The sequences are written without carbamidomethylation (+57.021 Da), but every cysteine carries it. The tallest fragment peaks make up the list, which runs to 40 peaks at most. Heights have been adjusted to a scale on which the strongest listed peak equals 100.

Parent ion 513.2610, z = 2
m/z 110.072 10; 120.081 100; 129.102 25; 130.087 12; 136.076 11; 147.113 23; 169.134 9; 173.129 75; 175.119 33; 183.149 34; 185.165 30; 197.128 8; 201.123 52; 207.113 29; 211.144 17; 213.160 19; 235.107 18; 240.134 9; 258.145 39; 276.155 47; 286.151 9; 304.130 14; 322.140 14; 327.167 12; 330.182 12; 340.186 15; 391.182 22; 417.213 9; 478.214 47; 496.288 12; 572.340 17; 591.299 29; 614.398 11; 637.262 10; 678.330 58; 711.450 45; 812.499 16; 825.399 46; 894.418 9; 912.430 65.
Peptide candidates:
  ISFSLSDEK (99%)
Modifications: none
Formula: C45H72N10O17
Precursor mass error: -0.2 ppm
Explained intensity: 70%
Bonds covered: 8 of 8
Protein match: Nucleolar complex protein 2 homolog (LOC118272990, A0A9R0D9R8)
Protein's organism: Spodoptera frugiperda
Neutral mass: 1024.507 Da
Order not fixed by the main ion series: none
Explained peaks: 120.081 F immonium, 173.129 a2, 912.430 y8, 678.330 y6, 201.123 b2, 276.155 y2, 478.214 y4, 825.399 y7, 258.145 y2-H2O, 207.113 internal SF-CO, 591.299 y5, 129.102 y1-H2O, 147.113 y1, 391.182 y3, 235.107 internal SF, 304.130 internal SFS-H2O, 322.140 internal SFS, 330.182 b3-H2O, 130.087 y1-NH3, 894.418 y8-H2O, 417.213 b4-H2O

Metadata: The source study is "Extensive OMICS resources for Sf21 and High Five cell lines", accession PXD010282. Organisms in this study: Spodoptera frugiperda and Trichoplusia ni. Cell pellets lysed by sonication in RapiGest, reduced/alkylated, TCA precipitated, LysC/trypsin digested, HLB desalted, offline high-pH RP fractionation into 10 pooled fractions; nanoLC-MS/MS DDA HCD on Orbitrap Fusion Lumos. Recorded for this sample: strain: Sf21; material: cells; extract: tryptic peptides, high pH reversed-phase prefractionated; method: MaxQuant Andromeda peak list, HCD FTMS. Protein cleavage by trypsin. Fragment m/z values are singly charged equivalents where a charge could be assigned, and as recorded otherwise.